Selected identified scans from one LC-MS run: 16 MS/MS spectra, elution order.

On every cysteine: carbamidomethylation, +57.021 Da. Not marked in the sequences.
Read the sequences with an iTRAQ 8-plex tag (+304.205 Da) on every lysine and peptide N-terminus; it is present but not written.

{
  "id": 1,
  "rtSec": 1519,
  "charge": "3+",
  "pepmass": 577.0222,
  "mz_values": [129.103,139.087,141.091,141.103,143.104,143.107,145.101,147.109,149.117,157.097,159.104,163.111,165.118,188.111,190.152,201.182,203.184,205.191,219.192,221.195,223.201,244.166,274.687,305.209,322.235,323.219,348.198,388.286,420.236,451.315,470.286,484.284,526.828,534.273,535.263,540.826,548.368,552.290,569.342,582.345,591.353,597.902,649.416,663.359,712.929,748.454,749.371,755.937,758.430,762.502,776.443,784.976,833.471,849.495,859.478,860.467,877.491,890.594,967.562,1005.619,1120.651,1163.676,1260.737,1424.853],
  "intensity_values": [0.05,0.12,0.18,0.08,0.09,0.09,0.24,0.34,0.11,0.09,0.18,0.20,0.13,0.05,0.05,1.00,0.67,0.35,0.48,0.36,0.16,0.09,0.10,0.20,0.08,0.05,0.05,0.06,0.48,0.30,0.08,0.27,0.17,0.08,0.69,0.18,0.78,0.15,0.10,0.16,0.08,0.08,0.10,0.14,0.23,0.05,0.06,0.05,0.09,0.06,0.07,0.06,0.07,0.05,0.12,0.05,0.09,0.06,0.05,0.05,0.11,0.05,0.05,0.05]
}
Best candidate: DDKLTPK
Certainty: secure
Modified residues: only the fixed ones; Matched intensity: 33%
Annotation: y2(2+) 274.69; tag ion 305.21; b1 420.24; y1 451.32; b3(2+) 484.28; b2 535.26; b4(2+) 540.83; y2 548.37; b5-H2O(2+) 582.35; b5(2+) 591.35; y5(2+) 597.90; y3 649.42; y4 762.50; b3 967.56; b5-H2O 1163.68; b6-H2O 1260.74

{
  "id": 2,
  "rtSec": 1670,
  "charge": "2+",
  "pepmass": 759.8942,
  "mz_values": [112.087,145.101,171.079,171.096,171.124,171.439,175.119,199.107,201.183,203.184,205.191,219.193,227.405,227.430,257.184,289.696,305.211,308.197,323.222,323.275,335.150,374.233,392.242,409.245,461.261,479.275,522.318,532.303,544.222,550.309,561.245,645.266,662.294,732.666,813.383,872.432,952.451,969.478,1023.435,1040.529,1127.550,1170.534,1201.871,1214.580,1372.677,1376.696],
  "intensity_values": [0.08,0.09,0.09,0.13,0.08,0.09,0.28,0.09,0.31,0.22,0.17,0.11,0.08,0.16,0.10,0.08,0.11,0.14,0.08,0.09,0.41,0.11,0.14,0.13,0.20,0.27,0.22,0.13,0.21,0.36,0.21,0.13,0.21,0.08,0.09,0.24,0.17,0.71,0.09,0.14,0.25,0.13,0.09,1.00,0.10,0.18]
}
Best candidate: SSAPPITPECR
Certainty: secure
Modified residues: only the fixed ones; Matched intensity: 56%
Annotation: immonium R-NH3 112.09; y1 175.12; int(TP) 199.11; tag ion 305.21; int(PPI) 308.20; y2 335.15; b1 392.24; int(PPIT) 409.25; b2-H2O 461.26; b2 479.28; a3 522.32; b3-H2O 532.30; y4-NH3 544.22; b3 550.31; y4 561.25; y5-NH3 645.27; y5 662.29; y7 872.43; y8-NH3 952.45; y8 969.48; y9 1040.53; y10 1127.55

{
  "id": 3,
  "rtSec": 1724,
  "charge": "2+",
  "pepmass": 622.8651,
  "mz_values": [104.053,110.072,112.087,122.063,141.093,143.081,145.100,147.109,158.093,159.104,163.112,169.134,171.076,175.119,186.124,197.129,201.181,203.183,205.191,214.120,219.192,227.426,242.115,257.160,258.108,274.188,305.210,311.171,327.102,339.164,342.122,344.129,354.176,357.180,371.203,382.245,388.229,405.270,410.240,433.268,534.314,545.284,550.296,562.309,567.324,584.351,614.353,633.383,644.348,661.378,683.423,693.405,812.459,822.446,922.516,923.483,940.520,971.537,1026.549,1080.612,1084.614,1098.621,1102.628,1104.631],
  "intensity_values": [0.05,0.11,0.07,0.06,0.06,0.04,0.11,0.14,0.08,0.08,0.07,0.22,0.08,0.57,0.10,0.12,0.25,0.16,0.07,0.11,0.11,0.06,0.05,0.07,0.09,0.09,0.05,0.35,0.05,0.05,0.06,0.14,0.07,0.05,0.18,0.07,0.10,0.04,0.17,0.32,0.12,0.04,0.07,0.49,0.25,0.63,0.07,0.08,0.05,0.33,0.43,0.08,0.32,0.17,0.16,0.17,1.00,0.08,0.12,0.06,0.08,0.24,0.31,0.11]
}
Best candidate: QEVPVNVR
Certainty: secure
Modified residues: only the fixed ones; Matched intensity: 54%
Annotation: immonium R-NH3 112.09; y1-NH3 158.09; int(VP-CO) 169.13; y1 175.12; int(VN-CO) 186.12; int(VP) 197.13; int(VN) 214.12; y2-NH3 257.16; y2 274.19; tag ion 305.21; int(PVN) 311.17; y3-NH3 371.20; y3 388.23; a1 405.27; int(VPVN) 410.24; b1 433.27; a2 534.31; b2-NH3 545.28; b2 562.31; y5-NH3 567.32; y5 584.35; p-NH3(2+) 614.35; a3 633.38; b3-NH3 644.35; b3 661.38; y6 683.42; y7 812.46; b6 971.54

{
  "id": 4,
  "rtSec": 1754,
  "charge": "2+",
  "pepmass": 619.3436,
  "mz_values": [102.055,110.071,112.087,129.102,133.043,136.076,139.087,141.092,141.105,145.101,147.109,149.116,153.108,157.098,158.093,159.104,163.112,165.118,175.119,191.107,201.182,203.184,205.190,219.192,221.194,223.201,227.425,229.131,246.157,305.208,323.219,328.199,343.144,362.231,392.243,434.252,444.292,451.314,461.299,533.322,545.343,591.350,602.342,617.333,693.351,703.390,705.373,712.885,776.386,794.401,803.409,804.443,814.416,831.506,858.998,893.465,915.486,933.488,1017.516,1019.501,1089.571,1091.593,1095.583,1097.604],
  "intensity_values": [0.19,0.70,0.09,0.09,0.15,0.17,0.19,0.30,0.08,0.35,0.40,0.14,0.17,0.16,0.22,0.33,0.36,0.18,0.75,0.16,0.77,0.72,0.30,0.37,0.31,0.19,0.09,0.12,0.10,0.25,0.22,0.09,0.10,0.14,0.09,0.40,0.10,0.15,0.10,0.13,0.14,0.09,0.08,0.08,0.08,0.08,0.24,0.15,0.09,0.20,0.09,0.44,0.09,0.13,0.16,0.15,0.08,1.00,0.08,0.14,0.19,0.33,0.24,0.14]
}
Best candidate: EVCTVVAR
Certainty: secure
Modified residues: only the fixed ones; Matched intensity: 26%
Annotation: immonium E 102.06; immonium R-NH3 112.09; immonium C(cam) 133.04; y1-NH3 158.09; y1 175.12; y2-NH3 229.13; y2 246.16; y3-NH3 328.20; b1 434.25; y4 444.29; b2 533.32; y5 545.34; b3 693.35; y6 705.37; b4-H2O 776.39; b4 794.40; y7 804.44; b5 893.47

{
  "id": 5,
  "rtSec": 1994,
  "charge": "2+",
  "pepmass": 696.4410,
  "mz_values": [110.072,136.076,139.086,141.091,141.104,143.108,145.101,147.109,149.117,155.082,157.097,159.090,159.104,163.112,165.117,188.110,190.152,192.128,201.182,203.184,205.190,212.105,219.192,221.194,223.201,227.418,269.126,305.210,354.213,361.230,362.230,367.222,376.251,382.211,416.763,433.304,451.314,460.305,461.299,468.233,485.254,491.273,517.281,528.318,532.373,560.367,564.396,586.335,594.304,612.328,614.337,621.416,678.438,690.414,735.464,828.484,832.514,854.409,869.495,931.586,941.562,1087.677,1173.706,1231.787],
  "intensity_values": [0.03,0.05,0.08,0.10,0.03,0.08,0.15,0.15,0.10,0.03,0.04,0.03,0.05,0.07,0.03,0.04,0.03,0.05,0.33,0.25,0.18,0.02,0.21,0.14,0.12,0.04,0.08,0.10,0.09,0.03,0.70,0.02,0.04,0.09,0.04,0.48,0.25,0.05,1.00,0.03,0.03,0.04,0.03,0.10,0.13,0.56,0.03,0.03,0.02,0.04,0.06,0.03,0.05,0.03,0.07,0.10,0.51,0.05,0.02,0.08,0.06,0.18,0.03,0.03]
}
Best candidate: GVVPGGGLK
Certainty: secure
Modified residues: only the fixed ones; Matched intensity: 55%
Annotation: int(PG) 155.08; tag ion 305.21; b1 362.23; y6(2+) 416.76; a2 433.30; y1 451.31; b2 461.30; a3 532.37; b3 560.37; y2 564.40; y3 621.42; y4 678.44; y5 735.46; b7 828.48; y6 832.51; y7 931.59; b8 941.56

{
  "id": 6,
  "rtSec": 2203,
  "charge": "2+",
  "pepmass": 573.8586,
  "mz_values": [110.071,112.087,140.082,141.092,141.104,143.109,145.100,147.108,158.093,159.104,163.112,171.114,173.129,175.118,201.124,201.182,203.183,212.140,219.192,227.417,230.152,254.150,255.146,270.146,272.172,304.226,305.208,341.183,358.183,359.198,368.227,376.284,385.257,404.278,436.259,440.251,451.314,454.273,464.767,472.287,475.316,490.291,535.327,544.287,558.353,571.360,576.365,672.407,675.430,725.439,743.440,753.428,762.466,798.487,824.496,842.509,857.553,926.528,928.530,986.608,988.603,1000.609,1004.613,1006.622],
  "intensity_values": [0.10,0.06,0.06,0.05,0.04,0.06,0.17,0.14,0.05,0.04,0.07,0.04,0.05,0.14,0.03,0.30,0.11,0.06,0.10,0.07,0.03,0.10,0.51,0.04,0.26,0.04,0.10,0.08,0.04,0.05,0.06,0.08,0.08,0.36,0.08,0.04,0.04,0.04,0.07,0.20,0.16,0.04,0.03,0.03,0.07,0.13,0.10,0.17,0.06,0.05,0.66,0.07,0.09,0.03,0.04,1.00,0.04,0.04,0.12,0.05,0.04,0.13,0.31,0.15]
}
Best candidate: VATVSLPR
Certainty: secure
Modified residues: only the fixed ones; Matched intensity: 45%
Annotation: immonium R-NH3 112.09; y1-NH3 158.09; int(TV-CO) 173.13; y1 175.12; int(TV) 201.12; y2-NH3 255.15; y2 272.17; y3-NH3 368.23; a1 376.28; y3 385.26; b1 404.28; y4-H2O 454.27; y4 472.29; b2 475.32; b3-H2O 558.35; y5 571.36; b3 576.37; y6 672.41; b4 675.43; y7-H2O 725.44; y7 743.44; b5 762.47; b6-H2O 857.55

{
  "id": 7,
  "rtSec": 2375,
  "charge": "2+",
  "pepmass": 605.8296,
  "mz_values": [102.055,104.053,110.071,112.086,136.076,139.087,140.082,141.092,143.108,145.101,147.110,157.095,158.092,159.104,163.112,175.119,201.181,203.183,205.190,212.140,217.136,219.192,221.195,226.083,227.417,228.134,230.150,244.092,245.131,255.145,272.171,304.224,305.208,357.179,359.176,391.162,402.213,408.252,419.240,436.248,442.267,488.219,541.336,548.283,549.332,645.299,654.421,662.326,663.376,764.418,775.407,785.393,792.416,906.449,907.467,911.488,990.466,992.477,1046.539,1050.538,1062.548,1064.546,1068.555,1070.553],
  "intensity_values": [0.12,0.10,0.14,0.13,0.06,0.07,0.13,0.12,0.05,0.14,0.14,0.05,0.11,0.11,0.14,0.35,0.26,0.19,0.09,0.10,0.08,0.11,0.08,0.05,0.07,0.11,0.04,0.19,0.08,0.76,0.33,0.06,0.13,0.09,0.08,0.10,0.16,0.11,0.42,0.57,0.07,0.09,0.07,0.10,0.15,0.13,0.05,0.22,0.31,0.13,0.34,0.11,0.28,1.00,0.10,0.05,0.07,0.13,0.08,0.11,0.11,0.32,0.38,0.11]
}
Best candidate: MINEFPR
Certainty: secure
Modified residues: only the fixed ones; Matched intensity: 49%
Annotation: immonium E 102.06; immonium M 104.05; immonium R-NH3 112.09; y1-NH3 158.09; y1 175.12; int(NE-H2O) 226.08; int(IN) 228.13; int(NE) 244.09; y2-NH3 255.15; y2 272.17; int(INE) 357.18; int(NEF) 391.16; y3-NH3 402.21; a1 408.25; y3 419.24; b1 436.25; y4 548.28; b2 549.33; y5-NH3 645.30; y5 662.33; b3 663.38; y6 775.41; b4 792.42

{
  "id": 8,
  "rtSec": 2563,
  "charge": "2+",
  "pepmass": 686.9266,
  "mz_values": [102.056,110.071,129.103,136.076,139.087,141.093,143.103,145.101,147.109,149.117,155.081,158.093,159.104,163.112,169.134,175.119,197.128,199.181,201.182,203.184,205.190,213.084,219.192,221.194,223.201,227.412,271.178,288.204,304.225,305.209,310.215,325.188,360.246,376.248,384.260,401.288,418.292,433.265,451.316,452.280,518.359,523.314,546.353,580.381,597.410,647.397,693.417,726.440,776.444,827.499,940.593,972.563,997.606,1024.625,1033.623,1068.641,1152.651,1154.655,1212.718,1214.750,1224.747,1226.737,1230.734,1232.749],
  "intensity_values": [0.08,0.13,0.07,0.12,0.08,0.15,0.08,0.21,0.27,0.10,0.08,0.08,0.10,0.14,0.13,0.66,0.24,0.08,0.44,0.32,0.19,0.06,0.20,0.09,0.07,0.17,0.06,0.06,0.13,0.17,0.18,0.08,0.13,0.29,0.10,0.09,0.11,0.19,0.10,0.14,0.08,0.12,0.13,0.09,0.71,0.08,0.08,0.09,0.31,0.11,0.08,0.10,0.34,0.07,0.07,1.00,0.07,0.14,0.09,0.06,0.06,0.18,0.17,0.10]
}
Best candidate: AGLTEPVLIR
Certainty: secure
Modified residues: only the fixed ones; Matched intensity: 37%
Annotation: immonium E 102.06; y1-NH3 158.09; y1 175.12; y2-NH3 271.18; y2 288.20; int(PVL) 310.22; b1 376.25; y3-NH3 384.26; y3 401.29; b2 433.27; a3 518.36; b3 546.35; y5-NH3 580.38; y5 597.41; b4 647.40; y6 726.44; b5 776.44; y7 827.50; y8 940.59; b7 972.56; y9 997.61

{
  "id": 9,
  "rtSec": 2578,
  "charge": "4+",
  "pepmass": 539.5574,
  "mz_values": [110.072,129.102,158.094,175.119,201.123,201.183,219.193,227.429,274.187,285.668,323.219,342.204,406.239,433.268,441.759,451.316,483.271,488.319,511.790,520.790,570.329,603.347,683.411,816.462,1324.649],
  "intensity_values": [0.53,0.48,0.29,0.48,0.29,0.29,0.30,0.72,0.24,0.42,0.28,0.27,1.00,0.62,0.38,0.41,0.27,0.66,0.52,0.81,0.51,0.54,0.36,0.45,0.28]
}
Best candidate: QHLQATGVSLGGVDLTVR
Certainty: secure
Modified residues: only the fixed ones; Matched intensity: 73%
Annotation: immonium H 110.07; y1-NH3 158.09; y1 175.12; int(SL) 201.12; y2 274.19; b2(2+) 285.67; b4(2+) 406.24; b1 433.27; b5(2+) 441.76; b6-H2O(2+) 483.27; y4 488.32; b7-H2O(2+) 511.79; b7(2+) 520.79; b2 570.33; y5 603.35; b3 683.41; y8 816.46

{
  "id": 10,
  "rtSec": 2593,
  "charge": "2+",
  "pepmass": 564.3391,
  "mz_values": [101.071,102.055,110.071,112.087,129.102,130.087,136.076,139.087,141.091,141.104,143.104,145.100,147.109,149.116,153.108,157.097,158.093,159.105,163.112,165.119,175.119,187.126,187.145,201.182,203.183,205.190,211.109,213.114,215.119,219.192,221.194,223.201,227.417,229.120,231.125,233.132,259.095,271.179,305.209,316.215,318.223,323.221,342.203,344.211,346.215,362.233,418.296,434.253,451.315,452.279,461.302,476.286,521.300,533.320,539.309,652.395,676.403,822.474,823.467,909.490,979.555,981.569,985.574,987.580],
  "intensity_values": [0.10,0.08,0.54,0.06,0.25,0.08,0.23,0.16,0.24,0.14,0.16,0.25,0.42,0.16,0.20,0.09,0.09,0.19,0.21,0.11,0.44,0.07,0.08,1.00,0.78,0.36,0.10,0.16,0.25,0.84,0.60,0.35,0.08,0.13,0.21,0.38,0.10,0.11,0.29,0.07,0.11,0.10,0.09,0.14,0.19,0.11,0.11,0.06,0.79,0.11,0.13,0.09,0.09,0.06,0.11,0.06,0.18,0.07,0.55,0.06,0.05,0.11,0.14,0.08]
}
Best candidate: FSLSTLR
Certainty: probable
Modified residues: only the fixed ones; Matched intensity: 10%
Annotation: immonium R-NH3 112.09; y1-NH3 158.09; y1 175.12; y2-NH3 271.18; b1 452.28; y4 476.29; b2-H2O 521.30; b2 539.31; b3 652.40; y6 676.40; b5-H2O 822.47

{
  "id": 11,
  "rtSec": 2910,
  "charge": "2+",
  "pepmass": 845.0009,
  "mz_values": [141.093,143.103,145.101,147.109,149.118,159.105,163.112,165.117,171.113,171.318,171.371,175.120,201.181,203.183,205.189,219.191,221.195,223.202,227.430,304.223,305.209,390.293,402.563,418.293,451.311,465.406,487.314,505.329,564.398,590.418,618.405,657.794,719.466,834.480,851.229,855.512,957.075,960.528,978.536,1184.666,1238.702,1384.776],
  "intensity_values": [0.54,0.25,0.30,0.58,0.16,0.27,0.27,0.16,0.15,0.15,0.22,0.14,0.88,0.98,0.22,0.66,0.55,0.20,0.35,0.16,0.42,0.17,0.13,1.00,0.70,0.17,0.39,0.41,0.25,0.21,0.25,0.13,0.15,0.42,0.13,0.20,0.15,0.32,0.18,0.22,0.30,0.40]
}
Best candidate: LSLTDGSFLK
Certainty: secure
Modified residues: only the fixed ones; Matched intensity: 40%
Annotation: tag ion 305.21; a1 390.29; b1 418.29; y1 451.31; b2-H2O 487.31; b2 505.33; y2 564.40; a3 590.42; b3 618.41; b4 719.47; b5 834.48; y5 855.51; b7-H2O 960.53; b7 978.54; y8 1184.67; b9 1238.70

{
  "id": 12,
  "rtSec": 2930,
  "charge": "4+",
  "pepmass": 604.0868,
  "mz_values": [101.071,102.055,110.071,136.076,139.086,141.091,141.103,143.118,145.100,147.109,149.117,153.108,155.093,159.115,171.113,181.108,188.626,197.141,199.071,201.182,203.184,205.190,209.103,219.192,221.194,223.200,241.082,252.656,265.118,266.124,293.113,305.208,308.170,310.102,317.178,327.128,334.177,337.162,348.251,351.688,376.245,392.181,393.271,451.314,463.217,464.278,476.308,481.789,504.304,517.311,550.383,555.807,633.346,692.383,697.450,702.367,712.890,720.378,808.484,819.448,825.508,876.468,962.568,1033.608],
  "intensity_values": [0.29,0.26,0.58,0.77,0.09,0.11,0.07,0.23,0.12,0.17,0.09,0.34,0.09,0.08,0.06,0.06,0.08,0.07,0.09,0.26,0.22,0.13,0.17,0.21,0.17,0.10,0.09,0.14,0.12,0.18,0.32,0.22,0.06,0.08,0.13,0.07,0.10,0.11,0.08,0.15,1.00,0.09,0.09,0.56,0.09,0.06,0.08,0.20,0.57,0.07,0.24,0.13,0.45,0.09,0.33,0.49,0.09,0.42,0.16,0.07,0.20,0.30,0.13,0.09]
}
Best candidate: AQESVGIYEVAHQFVK
Certainty: secure
Modified residues: only the fixed ones; Matched intensity: 73%
Annotation: immonium Q 101.07; immonium E 102.06; immonium H 110.07; immonium Y 136.08; int(GI-CO) 143.12; int(GI) 171.11; int(AH-CO) 181.11; int(AH) 209.10; int(YE-CO) 265.12; int(HQ) 266.12; int(YE) 293.11; tag ion 305.21; int(VAH) 308.17; int(GIY) 334.18; int(AHQ) 337.16; a1 348.25; b1 376.25; int(YEV) 392.18; y1 451.31; int(GIYE) 463.22; a2 476.31; y5(2+) 481.79; b2 504.30; y6(2+) 517.31; y2 550.38; b3 633.35; a4 692.38; y3 697.45; b4-H2O 702.37; y9(2+) 712.89; b4 720.38; y4-NH3 808.48; b5 819.45; y4 825.51; b6 876.47; y5 962.57; y6 1033.61

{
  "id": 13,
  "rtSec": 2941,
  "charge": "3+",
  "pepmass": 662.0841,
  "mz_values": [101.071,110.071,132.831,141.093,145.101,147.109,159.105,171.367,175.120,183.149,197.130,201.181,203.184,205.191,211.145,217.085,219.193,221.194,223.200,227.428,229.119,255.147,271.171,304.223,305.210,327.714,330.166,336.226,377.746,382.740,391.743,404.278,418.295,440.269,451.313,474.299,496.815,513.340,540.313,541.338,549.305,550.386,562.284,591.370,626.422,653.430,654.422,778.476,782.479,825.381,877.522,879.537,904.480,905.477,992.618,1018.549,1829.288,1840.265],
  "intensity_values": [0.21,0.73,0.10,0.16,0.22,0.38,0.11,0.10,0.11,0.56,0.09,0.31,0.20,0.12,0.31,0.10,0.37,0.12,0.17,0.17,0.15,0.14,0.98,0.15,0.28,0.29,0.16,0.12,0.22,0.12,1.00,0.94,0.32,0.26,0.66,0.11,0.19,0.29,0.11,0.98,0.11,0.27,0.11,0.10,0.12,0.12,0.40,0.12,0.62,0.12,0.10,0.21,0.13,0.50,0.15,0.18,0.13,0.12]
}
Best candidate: VHIQPIITDLVK
Certainty: secure
Modified residues: only the fixed ones; Matched intensity: 63%
Annotation: immonium Q 101.07; immonium H 110.07; int(PI-CO) 183.15; int(PI) 211.15; int(DL) 229.12; b2(2+) 271.17; tag ion 305.21; b3(2+) 327.71; int(ITD) 330.17; b4-H2O(2+) 382.74; b4(2+) 391.74; b1 404.28; b5(2+) 440.27; y1 451.31; b6(2+) 496.82; a2 513.34; b2 541.34; y2 550.39; a3 626.42; b3 654.42; b4 782.48; b5 879.54; b6 992.62

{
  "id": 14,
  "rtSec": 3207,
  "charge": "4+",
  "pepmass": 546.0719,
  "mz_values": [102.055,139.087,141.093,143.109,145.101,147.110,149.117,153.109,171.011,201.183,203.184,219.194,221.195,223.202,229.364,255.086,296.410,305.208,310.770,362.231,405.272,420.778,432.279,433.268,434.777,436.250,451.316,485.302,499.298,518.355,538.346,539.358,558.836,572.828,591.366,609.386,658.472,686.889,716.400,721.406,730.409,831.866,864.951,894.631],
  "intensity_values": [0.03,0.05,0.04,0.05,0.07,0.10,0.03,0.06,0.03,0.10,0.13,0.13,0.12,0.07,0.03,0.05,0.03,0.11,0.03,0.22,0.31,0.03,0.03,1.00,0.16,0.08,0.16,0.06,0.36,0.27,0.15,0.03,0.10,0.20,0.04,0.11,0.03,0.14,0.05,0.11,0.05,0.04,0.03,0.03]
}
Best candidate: MKEFLDSLASK
Certainty: secure
Modified residues: only the fixed ones; Matched intensity: 34%
Annotation: immonium E 102.06; tag ion 305.21; b2(2+) 434.78; b1 436.25; y1 451.32; b3(2+) 499.30; y2 538.35; b4(2+) 572.83; y3-H2O 591.37; y3 609.39; b6(2+) 686.89; b7-H2O(2+) 721.41; b7(2+) 730.41

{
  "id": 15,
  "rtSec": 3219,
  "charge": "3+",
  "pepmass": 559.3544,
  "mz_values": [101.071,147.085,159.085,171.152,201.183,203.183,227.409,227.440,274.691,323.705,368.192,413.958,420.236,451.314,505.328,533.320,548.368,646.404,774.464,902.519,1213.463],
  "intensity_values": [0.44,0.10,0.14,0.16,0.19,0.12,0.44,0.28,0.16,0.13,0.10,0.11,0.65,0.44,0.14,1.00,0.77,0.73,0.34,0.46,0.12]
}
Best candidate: DLLQQLLPK
Certainty: secure
Modified residues: only the fixed ones; Matched intensity: 73%
Annotation: immonium Q 101.07; y2(2+) 274.69; b1 420.24; y1 451.31; a2 505.33; b2 533.32; y2 548.37; b3 646.40; b4 774.46; b5 902.52

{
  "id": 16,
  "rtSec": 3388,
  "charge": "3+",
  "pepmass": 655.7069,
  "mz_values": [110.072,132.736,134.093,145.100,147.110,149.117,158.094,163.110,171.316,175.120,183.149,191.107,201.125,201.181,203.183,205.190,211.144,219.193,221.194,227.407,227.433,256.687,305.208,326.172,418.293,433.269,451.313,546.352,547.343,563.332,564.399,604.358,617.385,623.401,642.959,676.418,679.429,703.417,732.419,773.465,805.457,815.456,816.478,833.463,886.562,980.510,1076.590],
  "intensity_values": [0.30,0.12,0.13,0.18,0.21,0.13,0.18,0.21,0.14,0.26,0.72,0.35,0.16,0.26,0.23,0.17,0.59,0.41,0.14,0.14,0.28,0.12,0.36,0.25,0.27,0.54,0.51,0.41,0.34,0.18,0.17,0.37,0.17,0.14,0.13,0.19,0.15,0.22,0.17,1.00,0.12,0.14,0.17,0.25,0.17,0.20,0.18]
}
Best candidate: QLADTM[Oxidation]VLPIIQFR
Certainty: secure
Modified residues: oxidation on M6; Matched intensity: 32%
Annotation: y1-NH3 158.09; y1 175.12; b1 433.27; b2 546.35; y4 563.33; b3 617.39; y5 676.42; b4 732.42; y6 773.47; b5-H2O 815.46; b5 833.46; y7 886.56; b6 980.51

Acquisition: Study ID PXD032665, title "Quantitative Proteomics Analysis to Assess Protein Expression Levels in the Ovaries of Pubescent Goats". The sample derives from Capra hircus. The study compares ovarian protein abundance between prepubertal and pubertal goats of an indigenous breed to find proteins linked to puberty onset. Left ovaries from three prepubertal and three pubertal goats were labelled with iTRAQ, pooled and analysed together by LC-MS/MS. Sample details: strain: Anhui white goat; material: ovary; itraq mix: prepubertal and pubertal ovaries. Proteolysis was carried out with trypsin. The instrument in this experiment was Q Exactive HF.